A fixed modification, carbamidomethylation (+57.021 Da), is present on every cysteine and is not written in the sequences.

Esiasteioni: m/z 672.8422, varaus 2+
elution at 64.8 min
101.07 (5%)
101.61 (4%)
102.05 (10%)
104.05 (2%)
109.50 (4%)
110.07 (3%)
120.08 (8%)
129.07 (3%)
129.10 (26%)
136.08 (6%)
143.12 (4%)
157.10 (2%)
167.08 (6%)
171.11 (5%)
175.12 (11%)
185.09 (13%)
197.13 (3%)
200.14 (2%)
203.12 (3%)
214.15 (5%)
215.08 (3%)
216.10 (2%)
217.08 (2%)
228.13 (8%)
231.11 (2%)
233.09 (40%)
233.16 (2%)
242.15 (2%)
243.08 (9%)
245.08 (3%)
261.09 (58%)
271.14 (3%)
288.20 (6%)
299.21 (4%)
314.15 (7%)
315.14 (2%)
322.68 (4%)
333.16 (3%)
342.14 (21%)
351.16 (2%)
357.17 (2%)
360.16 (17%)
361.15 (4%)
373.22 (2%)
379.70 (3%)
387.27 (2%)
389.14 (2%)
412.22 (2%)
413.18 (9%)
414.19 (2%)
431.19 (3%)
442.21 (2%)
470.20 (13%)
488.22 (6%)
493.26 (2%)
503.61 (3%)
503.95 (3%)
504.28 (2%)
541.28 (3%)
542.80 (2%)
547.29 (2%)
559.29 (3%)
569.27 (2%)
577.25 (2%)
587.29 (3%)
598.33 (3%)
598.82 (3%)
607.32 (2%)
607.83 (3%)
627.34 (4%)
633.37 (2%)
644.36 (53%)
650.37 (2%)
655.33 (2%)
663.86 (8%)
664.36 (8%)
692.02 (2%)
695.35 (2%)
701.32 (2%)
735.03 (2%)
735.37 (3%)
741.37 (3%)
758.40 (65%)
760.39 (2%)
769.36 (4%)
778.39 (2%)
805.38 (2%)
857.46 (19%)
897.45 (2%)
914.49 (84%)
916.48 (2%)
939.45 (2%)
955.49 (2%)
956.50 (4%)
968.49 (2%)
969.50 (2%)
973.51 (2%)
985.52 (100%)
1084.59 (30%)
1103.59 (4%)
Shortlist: {"EMVAGVNPCVIR": 0.99}
Modifications: only the fixed ones
Calculated mass: 1343.6690 Da
Share of listed intensity explained: 78%
Cleavages seen: 10 of 11
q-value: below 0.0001
Measured neutral mass: 1343.670 Da
Order taken from the database: E1-M2
Marked peaks:
ion	m/z
y1 +R	175.12
y2 +I	288.20
y3 +V	387.27
y4 +C	547.29
y5 +P	644.36
y6 +N	758.40
y6++	379.70
y7 +V	857.46
y8 +G	914.49
y9 +A	985.52
y9++	493.26
y10 +V	1084.59
y10++	542.80
b2 +EM	261.09
b3 +V	360.16
b4 +A	431.19
b5 +G	488.22
b6 +V	587.29
b7 +N	701.32
y5-NH3	627.34
y6-NH3	741.37
y8-NH3	897.45
y9-NH3	968.49
b2-H2O	243.08
b3-H2O	342.14
b4-H2O	413.18
b5-H2O	470.20
b6-H2O	569.27
a1	102.05
a2	233.09
a6	559.29
int. AG-CO	101.07
int. AG	129.07
int. GV-CO	129.10
int. VA-CO	143.12
int. GV	157.10
int. VA	171.11
int. MV-CO	203.12
int. VAG	228.13
int. MV	231.11
int. GVN	271.14
imm. M	104.05

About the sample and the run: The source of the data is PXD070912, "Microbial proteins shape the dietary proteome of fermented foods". Experimental condition: material: tempeh; extract: SDS lysate, S-Trap tryptic peptides. Enzymatic digestion was performed using trypsin. Precursors were fragmented using HCD; instrument: Orbitrap Exploris 480.